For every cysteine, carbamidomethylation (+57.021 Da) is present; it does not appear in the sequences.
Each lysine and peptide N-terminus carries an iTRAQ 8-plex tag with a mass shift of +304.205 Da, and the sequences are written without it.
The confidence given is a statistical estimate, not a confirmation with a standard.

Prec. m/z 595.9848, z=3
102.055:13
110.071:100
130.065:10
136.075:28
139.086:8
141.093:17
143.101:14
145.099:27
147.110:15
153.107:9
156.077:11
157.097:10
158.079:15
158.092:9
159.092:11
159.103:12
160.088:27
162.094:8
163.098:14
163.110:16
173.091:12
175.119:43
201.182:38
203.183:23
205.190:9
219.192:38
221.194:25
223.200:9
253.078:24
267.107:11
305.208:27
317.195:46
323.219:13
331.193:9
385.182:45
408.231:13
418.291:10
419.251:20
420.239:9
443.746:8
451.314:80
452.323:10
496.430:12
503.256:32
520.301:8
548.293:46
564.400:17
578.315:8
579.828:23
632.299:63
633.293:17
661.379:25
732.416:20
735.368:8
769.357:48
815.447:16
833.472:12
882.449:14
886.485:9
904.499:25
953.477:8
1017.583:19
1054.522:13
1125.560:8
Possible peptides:
- NELATALHEADAAR (confidence 99%)
Modifications: only the fixed ones; Calculated mass: 1784.9324 Da; Precursor error: +0.1 ppm; Matched intensity: 51%; Bonds covered: 11 of 13; From protein: Paramyosin (C7M84_006921, A0A3R7QCP1); Protein positions: 422-435; Order not shown by the fragments: A10-D11
Fragment assignments:
102.055:13 imm. E
110.071:100 imm. H
130.065:10 n/a
136.075:28 n/a
139.086:8 n/a
141.093:17 n/a
143.101:14 n/a
145.099:27 n/a
147.110:15 n/a
153.107:9 n/a
156.077:11 n/a
157.097:10 n/a
158.079:15 n/a
158.092:9 y1-NH3
159.092:11 n/a
159.103:12 y3++
160.088:27 n/a
162.094:8 n/a
163.098:14 n/a
163.110:16 n/a
173.091:12 internal-AT
175.119:43 y1
201.182:38 n/a
203.183:23 n/a
205.190:9 n/a
219.192:38 n/a
221.194:25 n/a
223.200:9 n/a
253.078:24 n/a
267.107:11 internal-HE
305.208:27 n/a
317.195:46 y3
323.219:13 n/a
331.193:9 n/a
385.182:45 y7++
408.231:13 n/a
418.291:10 n/a
419.251:20 b1
420.239:9 n/a
443.746:8 n/a
451.314:80 n/a
452.323:10 n/a
496.430:12 n/a
503.256:32 y5
520.301:8 a2
548.293:46 b2
564.400:17 n/a
578.315:8 n/a
579.828:23 n/a
632.299:63 y6
633.293:17 n/a
661.379:25 b3
732.416:20 b4
735.368:8 b11++
769.357:48 y7
815.447:16 b5-H2O
833.472:12 b5
882.449:14 y8
886.485:9 b6-H2O
904.499:25 b6
953.477:8 y9
1017.583:19 b7
1054.522:13 y10
1125.560:8 y11

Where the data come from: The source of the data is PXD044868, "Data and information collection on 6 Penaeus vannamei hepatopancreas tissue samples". The sample is from Penaeus vannamei. The sample: material: hepatopancreas; treatment: white spot syndrome virus infection; time: 12 h post infection. Proteins were cut into peptides with trypsin. The spectra were recorded on Q Exactive HF.